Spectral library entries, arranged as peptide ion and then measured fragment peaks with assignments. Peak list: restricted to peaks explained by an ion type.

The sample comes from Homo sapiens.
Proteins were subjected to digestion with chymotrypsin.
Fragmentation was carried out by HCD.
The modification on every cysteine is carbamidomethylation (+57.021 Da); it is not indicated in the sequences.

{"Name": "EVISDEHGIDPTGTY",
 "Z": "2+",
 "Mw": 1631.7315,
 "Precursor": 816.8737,
 "mass_to_charge": [136.08, 159.08, 171.11, 182.08, 199.11, 201.12, 211.11, 229.12, 265.12, 283.13, 322.14, 324.19, 340.15, 342.20, 357.18, 441.20, 520.24, 538.25, 635.27, 653.28, 752.36, 792.35, 810.37, 849.38, 867.39, 952.48, 962.46, 980.47, 1077.49, 1095.50, 1204.52, 1273.54, 1275.59, 1291.55, 1293.60, 1332.61, 1350.62, 1386.62, 1404.63, 1433.66],
 "h": [15, 14, 7, 49, 7, 65, 12, 58, 8, 34, 27, 8, 9, 7, 13, 9, 25, 47, 7, 12, 8, 7, 11, 12, 51, 8, 21, 37, 68, 100, 8, 11, 25, 35, 13, 13, 18, 7, 21, 8],
 "ann": ["immonium Y", "internal TG", "internal GI", "y1", "internal PT", "a2", "b2-H2O", "b2", "y2-H2O", "y2", "y3-H2O", "b3-H2O", "y3", "b3", "internal PTGT", "y4", "y5-H2O", "y5", "y6-H2O", "y6", "y14++", "b7-H2O", "b7", "b8-H2O", "b8", "a9", "b9-H2O", "b9", "b10-H2O", "b10", "y11", "y12-H2O", "b12-H2O", "y12", "b12", "b13-H2O", "b13", "y13-H2O", "y13", "b14-H2O"]}
How sure: 99%

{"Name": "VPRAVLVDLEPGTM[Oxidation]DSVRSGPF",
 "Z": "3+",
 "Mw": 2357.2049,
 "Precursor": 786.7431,
 "mass_to_charge": [166.09, 201.12, 227.10, 229.12, 243.13, 263.14, 425.76, 518.19, 563.29, 601.80, 624.79, 633.79, 636.42, 662.36, 735.49, 749.40, 850.52, 864.42, 963.60, 1011.46, 1048.54, 1064.65, 1092.64, 1105.53, 1112.51, 1169.53, 1202.58, 1248.57, 1266.58],
 "h": [6, 5, 4, 4, 7, 7, 8, 4, 6, 10, 18, 100, 6, 3, 8, 9, 36, 11, 14, 7, 3, 14, 90, 3, 3, 8, 15, 3, 39],
 "ann": ["y1", "internal DL-CO", "internal EP", "internal DL", "internal LE", "y2", "b8++", "internal PGTM[Oxidation]D", "y5", "y12-CH4SO++", "y12-H2O++", "y12++", "b6", "y6", "b7", "y7", "b8", "y8", "b9", "y9", "b20++", "a10", "b10", "y11-CH4SO", "y10", "y11", "y12-CH4SO", "y12-H2O", "y12"]}
How sure: 99%

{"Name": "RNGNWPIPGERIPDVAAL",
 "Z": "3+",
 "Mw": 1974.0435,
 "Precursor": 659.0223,
 "mass_to_charge": [159.09, 203.14, 305.65, 314.65, 363.18, 442.22, 468.25, 569.32, 600.30, 628.30, 639.33, 801.91, 810.44, 838.43, 851.45, 886.96, 922.48, 975.47, 1137.63],
 "h": [13, 27, 4, 9, 25, 9, 15, 6, 7, 78, 6, 45, 20, 47, 44, 94, 51, 5, 100],
 "ann": ["immonium W", "y2", "b5-H2O++", "b5++", "b6++", "b4", "b8++", "y11++", "a5", "b5", "b11++", "b14++", "a7", "b7", "b15++", "b16++", "b17++", "b9-NH3", "y11"]}
How sure: 99%

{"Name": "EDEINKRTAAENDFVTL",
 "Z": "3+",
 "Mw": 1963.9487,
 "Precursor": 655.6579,
 "mass_to_charge": [201.12, 215.14, 227.07, 233.15, 245.08, 314.21, 356.11, 374.12, 377.15, 430.16, 487.21, 620.30, 629.31, 649.66, 677.33, 677.83, 686.33, 734.84, 743.85, 808.37, 808.87, 817.38, 857.91, 858.41, 866.91, 908.43, 917.44, 1057.53, 1128.57, 1257.61, 1486.68],
 "h": [8, 14, 6, 100, 7, 3, 7, 19, 5, 3, 4, 3, 3, 5, 4, 4, 6, 19, 93, 14, 20, 40, 7, 10, 23, 10, 4, 4, 4, 4, 3],
 "ann": ["internal VT", "y2-H2O", "b2-H2O", "y2", "b2", "y3-H2O", "b3-H2O", "b3", "internal NDF", "internal AEND", "b4", "b11-H2O++", "b11++", "parent-H2O+++", "b12-H2O++", "b12-H2O++ iso1", "b12++", "b13-H2O++", "b13++", "b14-H2O++", "b14-NH3++", "b14++", "b15-H2O++", "b15-NH3++", "b15++", "y8", "b16++", "b9", "b10", "b11", "b13"]}
How sure: 99%

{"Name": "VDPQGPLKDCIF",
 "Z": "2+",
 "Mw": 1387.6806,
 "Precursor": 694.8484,
 "mass_to_charge": [166.09, 187.11, 215.10, 279.17, 579.29, 587.80, 892.46, 949.48, 1060.52, 1110.53, 1174.60],
 "h": [26, 11, 11, 10, 15, 100, 22, 67, 11, 18, 15],
 "ann": ["y1", "a2", "b2", "y2", "y10-NH3++", "y10++", "y7", "y8", "y9-NH3", "b10", "y10"]}
How sure: 99%